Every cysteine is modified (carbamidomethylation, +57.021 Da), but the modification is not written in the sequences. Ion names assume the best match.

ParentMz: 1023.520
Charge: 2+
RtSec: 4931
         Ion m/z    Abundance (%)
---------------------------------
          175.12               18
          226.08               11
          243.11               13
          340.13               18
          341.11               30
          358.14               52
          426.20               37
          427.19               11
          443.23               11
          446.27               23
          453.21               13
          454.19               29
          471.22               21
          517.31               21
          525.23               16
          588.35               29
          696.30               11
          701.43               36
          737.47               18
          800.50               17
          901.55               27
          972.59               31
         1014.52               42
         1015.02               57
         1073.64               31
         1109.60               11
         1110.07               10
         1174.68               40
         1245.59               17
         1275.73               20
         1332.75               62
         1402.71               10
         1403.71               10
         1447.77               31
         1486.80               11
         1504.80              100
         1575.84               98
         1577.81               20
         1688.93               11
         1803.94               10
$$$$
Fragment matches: 175.12 -> y1, 446.27 -> y4, 517.31 -> y5, 588.35 -> y6, 701.43 -> y7, 800.50 -> y8, 901.55 -> y9, 972.59 -> y10, 1073.64 -> y11, 1174.68 -> y12, 1275.73 -> y13, 1332.75 -> y14, 1447.77 -> y15, 1504.80 -> y16, 1575.84 -> y17, 1688.93 -> y18, 1803.94 -> y19, 243.11 -> b2, 358.14 -> b3, 471.22 -> b4, 1486.80 -> y16-H2O, 226.08 -> b2-NH3, 340.13 -> b3-H2O, 341.11 -> b3-NH3, 453.21 -> b4-H2O, 454.19 -> b4-NH3, 525.23 -> b5-NH3, 696.30 -> b7-H2O, 443.23 -> a4, 1014.52 -> prec-H2O 2+, 1015.02 -> prec-NH3 2+
Peptide matches:
* QNDLAGDGTTTATVLAASIAR (90%)
Formula: C84H144N26O33
Monoisotopic mass: 2045.0389 Da
Matched intensity: 87%
Backbone bonds with an ion: 17 of 20
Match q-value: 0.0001
Measured neutral mass: 2045.025 Da

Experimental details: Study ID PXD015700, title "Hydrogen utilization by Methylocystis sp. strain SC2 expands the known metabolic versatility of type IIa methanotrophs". Sample species: Methylocystis hydrogenophila. Sample conditions: strain: SC2; material: cells. The proteins were cleaved with trypsin. The mass spectrometer used for acquisition was Q Exactive.